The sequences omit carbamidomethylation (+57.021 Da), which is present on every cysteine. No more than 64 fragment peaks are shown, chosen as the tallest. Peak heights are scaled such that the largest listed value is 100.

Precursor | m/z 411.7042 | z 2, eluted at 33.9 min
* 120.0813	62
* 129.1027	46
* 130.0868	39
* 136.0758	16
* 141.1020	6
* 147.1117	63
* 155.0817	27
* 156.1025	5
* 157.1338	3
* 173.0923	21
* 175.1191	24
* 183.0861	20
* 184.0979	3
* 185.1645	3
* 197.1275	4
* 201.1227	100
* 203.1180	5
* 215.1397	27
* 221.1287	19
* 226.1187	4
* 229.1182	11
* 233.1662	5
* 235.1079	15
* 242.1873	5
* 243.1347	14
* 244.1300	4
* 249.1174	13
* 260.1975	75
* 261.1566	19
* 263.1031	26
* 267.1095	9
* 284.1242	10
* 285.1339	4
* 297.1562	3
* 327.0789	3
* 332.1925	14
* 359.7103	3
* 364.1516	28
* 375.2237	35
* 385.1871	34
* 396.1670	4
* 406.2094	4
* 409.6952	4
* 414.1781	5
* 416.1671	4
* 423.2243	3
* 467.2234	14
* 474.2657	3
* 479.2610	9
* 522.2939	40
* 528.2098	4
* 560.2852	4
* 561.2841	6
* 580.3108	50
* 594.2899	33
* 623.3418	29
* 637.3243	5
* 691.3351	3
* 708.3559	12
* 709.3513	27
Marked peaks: 147.1117 is y1+, 261.1566 is y2+, 332.1925 is y3+, 479.2610 is y4+, 594.2899 is y5+, 229.1182 is b2+, 129.1027 is y1-H2O+, 130.0868 is y1-NH3+, 244.1300 is y2-NH3+, 201.1227 is a2+, 120.0813 is immonium F
Call: DLDFANK (confident, 98%)
Chemical formula: C36H55N9O13
Bond coverage: 5 of 6
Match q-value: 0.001
Protein match: Leucine--tRNA ligase (leuS, Q57B80)
Residues: 352-358
Protein's organism: Brucella abortus

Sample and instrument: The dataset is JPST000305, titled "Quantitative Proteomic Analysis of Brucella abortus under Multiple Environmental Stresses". The sample originates from Brucella abortus. Sample conditions: strain: 104-M; material: cells. Peptides were produced with trypsin as the protease. Note that the instrument was Q Exactive.